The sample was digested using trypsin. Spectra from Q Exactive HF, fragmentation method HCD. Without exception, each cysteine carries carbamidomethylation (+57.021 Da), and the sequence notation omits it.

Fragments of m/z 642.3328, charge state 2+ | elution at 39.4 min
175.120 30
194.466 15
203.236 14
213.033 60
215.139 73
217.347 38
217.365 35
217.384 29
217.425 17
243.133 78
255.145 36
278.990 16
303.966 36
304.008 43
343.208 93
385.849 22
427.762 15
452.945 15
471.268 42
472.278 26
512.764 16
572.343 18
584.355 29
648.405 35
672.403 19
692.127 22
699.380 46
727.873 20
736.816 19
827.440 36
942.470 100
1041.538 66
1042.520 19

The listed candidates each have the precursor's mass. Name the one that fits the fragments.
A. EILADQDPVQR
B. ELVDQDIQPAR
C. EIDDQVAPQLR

Result: B, ELVDQDIQPAR. Matched b and y fragment ions: 3 for A, 9 for B and 4 for C.

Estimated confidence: confident, 99%
Annotated peaks: y1 +R 175.120; y3 +PA 343.208; y4 +Q 471.268; y5 +I 584.355; y6 +D 699.380; y7 +Q 827.440; y8 +D 942.470; y9 +V 1041.538; b2 +EL 243.133; y9-NH3²⁺ 512.764; a2 215.139